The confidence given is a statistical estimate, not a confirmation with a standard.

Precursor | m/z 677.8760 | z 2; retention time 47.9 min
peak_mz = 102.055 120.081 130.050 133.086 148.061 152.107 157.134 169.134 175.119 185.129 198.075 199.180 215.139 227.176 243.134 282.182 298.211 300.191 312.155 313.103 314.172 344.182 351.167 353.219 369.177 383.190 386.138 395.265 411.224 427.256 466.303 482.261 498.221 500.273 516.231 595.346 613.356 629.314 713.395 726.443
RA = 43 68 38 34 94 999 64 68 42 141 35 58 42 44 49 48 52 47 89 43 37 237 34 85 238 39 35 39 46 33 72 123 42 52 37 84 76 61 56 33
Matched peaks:
m/z 102.055: imm. E
m/z 130.050: y1-H2O+
m/z 148.061: y1+
m/z 157.134: a2+
m/z 185.129: b2+
m/z 282.182: SVL-H2O internal
m/z 298.211: b3+
m/z 300.191: SVL internal
m/z 314.172: ALE internal
m/z 344.182: y2+
m/z 369.177: GDK[+68.0262] internal
m/z 427.256: b4+
m/z 482.261: LGDK[+68.0262] internal
m/z 498.221: y4-H2O+
m/z 516.231: y4+
m/z 595.346: b6-H2O+
m/z 613.356: b6+
m/z 629.314: y5+
m/z 726.443: b7+
Leading candidate: IALESVLLGDK[+68.0262]E
Est. probability: 0.99
PTMs: crotonylation on K11
Calculated monoisotopic mass: 1353.7391 Da
Error: -1.3 ppm
Share of listed intensity explained: 43%
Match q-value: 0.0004
Species: Escherichia coli
Observed mass: 1353.737 Da

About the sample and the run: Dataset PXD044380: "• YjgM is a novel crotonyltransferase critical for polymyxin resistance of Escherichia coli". The sample is from Escherichia coli. Experimental condition: material: whole-cell protein; genotype: wild type; extract: crotonyl-lysine peptide enrichment. Protease used: trypsin. Acquisition details: instrument Q Exactive, fragmentation HCD.